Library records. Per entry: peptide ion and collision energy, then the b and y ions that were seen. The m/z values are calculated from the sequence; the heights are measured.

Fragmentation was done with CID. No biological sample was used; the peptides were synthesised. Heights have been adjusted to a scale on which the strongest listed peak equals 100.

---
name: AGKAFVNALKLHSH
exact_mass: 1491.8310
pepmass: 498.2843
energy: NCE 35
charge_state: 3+
mz: [156.077,243.109,257.161,311.177,328.198,344.692,367.719,380.168,403.238,436.753,475.266,493.252,509.793,557.343,574.335,583.327,618.846,621.347,625.872,669.388,682.893,711.404,734.431,759.415,805.468,872.499]
rel_int: [8,7,4,3,8,2,6,7,3,3,100,4,4,5,9,18,56,14,29,31,2,4,6,6,2,6]
assignment: ["y1","y2","b3","y5++","b4","b7++","y6++","y3","y7++","b9++","b5","y4","y9++","b11++","b6","y10++","y11++","y5","b12++","b13++","y12++","y13++","y6","b8","y7","b9"]

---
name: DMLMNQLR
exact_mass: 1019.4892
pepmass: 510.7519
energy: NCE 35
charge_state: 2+
mz: [175.119,247.075,288.203,331.176,360.159,387.718,416.262,453.238,491.199,530.305,605.242,661.345,733.301,774.429,846.385]
rel_int: [9,47,22,1,48,42,10,6,33,70,5,100,13,79,16]
assignment: ["y1","b2","y2","y5++","b3","y6++","y3","y7++","b4","y4","b5","y5","b6","y6","b7"]

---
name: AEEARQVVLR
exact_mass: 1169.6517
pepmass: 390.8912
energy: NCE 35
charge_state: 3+
mz: [175.119,201.087,288.203,330.130,343.167,387.271,421.272,442.235,486.340,498.777,550.315]
rel_int: [2,14,3,2,3,2,14,2,100,1,9]
assignment: ["y1","b2","y2","b3","b6++","y3","y7++","b8++","y4","b9++","y9++"]

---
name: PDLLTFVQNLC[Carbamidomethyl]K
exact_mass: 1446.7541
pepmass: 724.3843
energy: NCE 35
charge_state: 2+
mz: [213.087,307.143,326.171,381.202,420.228,439.255,454.737,505.260,534.270,540.303,561.802,618.344,662.329,675.858,687.371,761.397,786.440,908.466,914.498,1009.514,1028.541,1122.598,1141.625,1235.682,1301.656,1350.709]
rel_int: [9,10,34,2,6,20,4,2,32,16,2,3,42,3,20,47,17,66,12,100,4,21,9,10,7,2]
assignment: ["b2","y2","b3","y6++","y3","b4","y7++","y8++","y4","b5","y9++","y10++","y5","y11++","b6","y6","b7","y7","b8","y8","b9","y9","b10","y10","b11","y11"]

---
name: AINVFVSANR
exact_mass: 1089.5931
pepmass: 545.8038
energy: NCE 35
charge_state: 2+
mz: [175.119,185.128,289.162,299.171,360.199,396.722,398.240,447.231,453.743,510.285,644.377,693.368,731.409,792.436,802.446,906.479,916.489]
rel_int: [3,7,12,24,27,2,55,63,13,4,43,100,20,16,9,30,2]
assignment: ["y1","b2","y2","b3","y3","y7++","b4","y4","y8++","y9++","b6","y6","b7","y7","b8","y8","b9"]

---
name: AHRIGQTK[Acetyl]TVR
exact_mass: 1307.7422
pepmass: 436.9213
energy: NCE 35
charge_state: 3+
mz: [175.119,183.106,209.103,239.648,268.159,273.174,274.187,323.698,332.188,365.204,375.235,382.712,387.727,416.238,467.764,472.780,478.288,518.288,535.310,545.341,550.830,567.823,619.360,646.388,663.369,764.416,774.447,831.468,944.552]
rel_int: [14,6,22,4,7,9,6,13,28,13,54,13,6,22,26,10,6,55,17,43,100,10,14,22,9,3,3,4,3]
assignment: ["y1","b3++","b2","b4++","b5++","y4++","y2","y5++","b6++","b3","y3","b7++","y6++","y7++","b8++","y8++","b4","b9++","b5","y4","y9++","b10++","y10++","y5","b6","b7","y6","y7","y8"]

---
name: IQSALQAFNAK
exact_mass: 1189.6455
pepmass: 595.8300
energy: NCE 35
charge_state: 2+
mz: [218.150,242.150,329.182,332.193,400.219,479.261,513.303,539.288,550.298,641.362,678.357,712.399,791.441,859.467,862.478,949.510,973.510,1044.547,1077.569]
rel_int: [2,22,5,6,8,11,7,22,20,5,32,4,48,5,16,100,2,2,1]
assignment: ["y2","b2","b3","y3","b4","y4","b5","y10++","y5","b6","y6","b7","y7","b8","y8","y9","b9","b10","y10"]

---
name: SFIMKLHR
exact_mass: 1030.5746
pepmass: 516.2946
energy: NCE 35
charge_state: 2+
mz: [175.119,235.108,277.182,312.178,342.702,348.192,399.244,425.262,429.239,472.779,479.232,553.357,607.327,684.397,720.411,797.481,857.470]
rel_int: [56,37,7,26,15,41,100,63,7,30,30,70,4,93,11,44,48]
assignment: ["y1","b2","y4++","y2","y5++","b3","y6++","y3","b7++","y7++","b4","y4","b5","y5","b6","y6","b7"]

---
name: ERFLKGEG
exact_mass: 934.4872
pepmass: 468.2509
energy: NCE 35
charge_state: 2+
mz: [195.603,205.082,252.145,262.103,286.151,337.703,366.214,390.198,403.730,430.735,433.219,503.282,546.303,650.351,674.398,731.420]
rel_int: [6,3,3,10,8,4,9,18,100,62,5,3,38,10,77,9]
assignment: ["y4++","y2","y5++","y3","b2","b5++","b6++","y4","y7++","b7++","b3","y5","b4","y6","b5","b6"]